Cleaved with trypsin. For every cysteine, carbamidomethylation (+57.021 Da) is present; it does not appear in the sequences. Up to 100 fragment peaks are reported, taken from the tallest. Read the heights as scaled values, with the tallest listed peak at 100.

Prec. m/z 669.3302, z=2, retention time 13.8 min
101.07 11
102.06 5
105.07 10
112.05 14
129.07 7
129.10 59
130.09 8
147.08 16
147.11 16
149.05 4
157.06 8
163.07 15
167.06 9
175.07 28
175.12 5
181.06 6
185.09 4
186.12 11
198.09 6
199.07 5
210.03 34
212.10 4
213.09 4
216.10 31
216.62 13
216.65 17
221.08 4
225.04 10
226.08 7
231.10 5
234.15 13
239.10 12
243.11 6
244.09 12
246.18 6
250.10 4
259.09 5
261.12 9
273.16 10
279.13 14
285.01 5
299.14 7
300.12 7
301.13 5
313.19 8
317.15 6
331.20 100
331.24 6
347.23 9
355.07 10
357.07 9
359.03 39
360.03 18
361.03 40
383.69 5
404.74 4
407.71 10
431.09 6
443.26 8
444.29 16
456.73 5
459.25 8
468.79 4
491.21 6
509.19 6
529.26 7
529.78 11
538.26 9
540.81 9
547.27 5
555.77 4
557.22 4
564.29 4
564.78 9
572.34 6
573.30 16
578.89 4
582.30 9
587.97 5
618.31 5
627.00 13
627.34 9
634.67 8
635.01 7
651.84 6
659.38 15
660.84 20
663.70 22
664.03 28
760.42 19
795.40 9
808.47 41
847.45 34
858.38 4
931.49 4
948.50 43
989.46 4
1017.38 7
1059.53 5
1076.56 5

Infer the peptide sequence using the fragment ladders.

The precursor at m/z 669.3302 with charge 2+ has a neutral mass of 1336.646 Da.

y ions in order from the C-terminus, measured from water plus a proton (19.018):
y1 147.11: +128.09 = K
y2 234.15: +87.04 = S
y3 331.20: +97.05 = P
y4 444.29: +113.09 = L/I
y5 572.34: +128.05 = Q
y6 659.38: +87.04 = S
y7 760.42: +101.04 = T
y8 847.45: +87.03 = S
y9 948.50: +101.05 = T
y10 1076.56: +128.06 = Q
MH+ minus the last y ion: 261.09 = a mass that would fit C(+57.02) + T, or F + N, or M(+15.99) + N

Series: b; read from: N-terminus; start: a proton (1.007):
b2 175.07: +174.06 = tentatively S + S
b 491.21: +316.14 = a mass that would fit C(+57.02) + R

Given the precursor mass, the b ion at 175.07 and the y ion at 1076.56 break bonds that are 87.03 apart: S

Reading, N- to C-terminus: [174.06 Da]SQTSTSQLPSK (unresolved stretches are given as masses). L stands for leucine or isoleucine, which have the same mass.

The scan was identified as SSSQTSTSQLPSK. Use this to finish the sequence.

- SS: calculated 174.064, observed 174.06
Whole peptide: calculated 1336.647 Da, measured 1336.646.

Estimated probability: 99%
Ions assigned:
y3: 331.20
y1-H2O: 129.10
y9: 948.50
y8: 847.45
b2: 175.07
y7: 760.42
a2: 147.08
y11-H2O 2+: 573.30
y1: 147.11
y4: 444.29
y6: 659.38
y2: 234.15
b3-H2O: 244.09
imm(Q): 101.07
y10-H2O 2+: 529.78
y11 2+: 582.30
y3-H2O: 313.19
b2-H2O: 157.06
y1-NH3: 130.09
SQT-H2O internal: 299.14
y5: 572.34
SQT internal: 317.15
b5: 491.21
y10: 1076.56
y10-NH3: 1059.53
b10-H2O: 989.46